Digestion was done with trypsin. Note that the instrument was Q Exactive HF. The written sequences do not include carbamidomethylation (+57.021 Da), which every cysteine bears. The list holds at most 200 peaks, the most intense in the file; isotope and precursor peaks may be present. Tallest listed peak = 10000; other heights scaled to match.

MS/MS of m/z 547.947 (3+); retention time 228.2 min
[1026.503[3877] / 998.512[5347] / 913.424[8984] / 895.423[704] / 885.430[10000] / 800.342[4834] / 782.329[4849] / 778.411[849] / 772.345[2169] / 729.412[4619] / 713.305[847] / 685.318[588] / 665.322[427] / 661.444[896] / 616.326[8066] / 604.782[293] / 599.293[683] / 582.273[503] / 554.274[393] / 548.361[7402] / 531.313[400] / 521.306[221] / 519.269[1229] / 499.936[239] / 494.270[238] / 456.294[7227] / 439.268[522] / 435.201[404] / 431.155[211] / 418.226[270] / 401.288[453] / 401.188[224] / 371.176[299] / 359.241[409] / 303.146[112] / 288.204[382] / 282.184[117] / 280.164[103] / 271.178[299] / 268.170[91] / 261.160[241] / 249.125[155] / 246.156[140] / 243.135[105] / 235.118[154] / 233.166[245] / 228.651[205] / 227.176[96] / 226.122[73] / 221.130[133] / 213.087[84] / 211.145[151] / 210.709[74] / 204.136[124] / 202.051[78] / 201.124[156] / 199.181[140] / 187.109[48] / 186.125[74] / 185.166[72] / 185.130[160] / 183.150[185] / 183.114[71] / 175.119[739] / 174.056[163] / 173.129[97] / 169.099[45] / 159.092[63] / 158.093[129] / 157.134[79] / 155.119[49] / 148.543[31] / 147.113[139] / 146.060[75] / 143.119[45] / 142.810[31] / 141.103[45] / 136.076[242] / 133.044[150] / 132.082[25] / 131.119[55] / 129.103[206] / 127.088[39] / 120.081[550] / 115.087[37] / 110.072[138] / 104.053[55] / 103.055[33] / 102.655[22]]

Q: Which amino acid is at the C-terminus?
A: R (arginine).

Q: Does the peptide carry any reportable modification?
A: Nope.

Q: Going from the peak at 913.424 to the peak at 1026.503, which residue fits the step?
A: Taking the difference yields 113.079, in agreement with leucine or isoleucine (L/I), residue mass 113.084.

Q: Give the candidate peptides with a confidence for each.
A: YRDFMSLLCPIAR (99%)

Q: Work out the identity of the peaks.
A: imm. M 104.053, imm. F 120.081, imm. C(cam) 133.044, imm. Y 136.076, int. IA-CO 157.134, y1-NH3 158.093, int. SL-CO 173.129, y1 175.119, int. SL-H2O 183.114, int. PI-CO 183.150, int. IA 185.130, int. LL-CO 199.181, int. SL 201.124, int. PI 211.145, int. LL 227.176, y4^2 228.651, y2 246.156, int. PIA 282.184, b2-NH3 303.146, y3 359.241, int. LCP 371.176, b3 435.201, y4-NH3 439.268, y4 456.294, a4 554.274, b4 582.273, y5-NH3 599.293, y5 616.326, a5 685.318, b5 713.305, y6 729.412, a6 772.345, b6-H2O 782.329, b6 800.342, a7 885.430, b7-H2O 895.423, b7 913.424, a8 998.512, b8 1026.503

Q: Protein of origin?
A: 26S proteasome non-ATPase regulatory subunit,putative (BN1205_036040, A0A125YZK1, Toxoplasma gondii), residues 296 to 308.

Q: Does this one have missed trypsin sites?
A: 1 (after R2).

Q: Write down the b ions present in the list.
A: b3, b4, b5, b6, b7 and b8.

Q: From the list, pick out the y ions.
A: y1, y2, y3, y4, y5 and y6.